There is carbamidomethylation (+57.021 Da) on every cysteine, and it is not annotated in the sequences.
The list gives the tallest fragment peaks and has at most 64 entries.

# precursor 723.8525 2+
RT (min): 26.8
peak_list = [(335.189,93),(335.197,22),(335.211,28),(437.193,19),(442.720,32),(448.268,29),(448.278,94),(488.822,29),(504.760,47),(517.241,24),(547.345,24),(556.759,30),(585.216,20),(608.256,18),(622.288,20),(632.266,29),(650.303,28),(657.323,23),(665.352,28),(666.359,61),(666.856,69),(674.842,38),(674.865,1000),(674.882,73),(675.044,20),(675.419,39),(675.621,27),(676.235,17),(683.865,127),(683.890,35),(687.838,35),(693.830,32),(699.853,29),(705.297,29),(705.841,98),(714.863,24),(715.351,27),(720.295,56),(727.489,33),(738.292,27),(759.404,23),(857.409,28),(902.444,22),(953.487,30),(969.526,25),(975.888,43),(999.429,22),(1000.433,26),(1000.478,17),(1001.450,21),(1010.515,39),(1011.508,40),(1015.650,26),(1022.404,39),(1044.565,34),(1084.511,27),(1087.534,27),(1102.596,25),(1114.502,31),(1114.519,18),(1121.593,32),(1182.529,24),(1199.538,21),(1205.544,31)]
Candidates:
1. RLS[+79.9663]GNEYVLSTK (80%)
2. RLSGNEY[+79.9663]VLSTK (15%)
The site of the modification is ambiguous.
Organism: Homo sapiens
Fragment ions (best match):
335.189: y3
437.193: b3
448.278: y4
547.345: y5
556.759: b9^2+
608.256: b5
674.865: prec-98^2+
715.351: prec-17^2+
953.487: y8
999.429: b8
1000.433: b8 13C
1010.515: y9
1182.529: b10-17
1199.538: b10

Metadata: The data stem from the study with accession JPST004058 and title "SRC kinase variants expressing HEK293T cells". The sample comes from Homo sapiens. Conditions of this sample: strain: HEK293T; material: cell lysate; extract: TiO2 phosphopeptide enrichment. Proteolytic enzyme: trypsin.